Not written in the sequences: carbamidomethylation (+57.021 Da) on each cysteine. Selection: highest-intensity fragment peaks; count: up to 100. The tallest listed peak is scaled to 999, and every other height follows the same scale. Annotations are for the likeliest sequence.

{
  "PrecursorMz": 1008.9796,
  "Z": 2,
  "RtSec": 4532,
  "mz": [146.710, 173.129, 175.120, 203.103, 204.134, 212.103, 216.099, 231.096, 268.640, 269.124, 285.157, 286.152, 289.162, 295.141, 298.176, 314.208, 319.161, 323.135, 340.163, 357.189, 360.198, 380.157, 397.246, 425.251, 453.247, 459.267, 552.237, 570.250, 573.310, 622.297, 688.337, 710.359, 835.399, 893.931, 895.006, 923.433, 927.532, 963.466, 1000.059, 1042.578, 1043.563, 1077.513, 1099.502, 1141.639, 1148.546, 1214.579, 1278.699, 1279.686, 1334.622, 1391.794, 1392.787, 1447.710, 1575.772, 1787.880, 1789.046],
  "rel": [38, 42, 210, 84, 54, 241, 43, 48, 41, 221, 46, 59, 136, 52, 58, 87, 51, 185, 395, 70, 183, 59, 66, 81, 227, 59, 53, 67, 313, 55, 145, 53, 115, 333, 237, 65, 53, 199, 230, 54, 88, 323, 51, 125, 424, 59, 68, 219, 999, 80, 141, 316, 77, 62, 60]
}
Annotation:
ion	m/z
y1 +R	175.120
y2 +N	289.162
y3 +A	360.198
y4 +V	459.267
y5 +N	573.310
y6 +D	688.337
y7 +F	835.399
y8 +Q	963.466
y9 +N	1077.513
y10 +A	1148.546
y11 +W	1334.622
y12 +I	1447.710
y14 +GA	1575.772
y16^2 +PN	893.931
b2 +TE	231.096
b6	570.250
b6-H2O	552.237
b9-NH3	923.433
a2	203.103
internal PN	212.103
internal PNG	269.124
internal NVA	285.157
internal PNGA	340.163
internal PNGAI	453.247
Ranked matches:
1. TEPNGAIWANQFDNVANR	99%
Modified residues: none
Elemental formula: C87H129N27O29
Calculated monoisotopic mass: 2015.9450 Da
Mass error: -0.2 ppm
Share of listed intensity explained: 67%
Backbone bonds with an ion: 14 of 17
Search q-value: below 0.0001
Species: Paracoccus denitrificans

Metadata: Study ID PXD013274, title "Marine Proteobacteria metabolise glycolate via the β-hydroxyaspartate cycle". Organism: Paracoccus denitrificans PD1222. The proteins had been digested by trypsin. MS instrument: Q Exactive.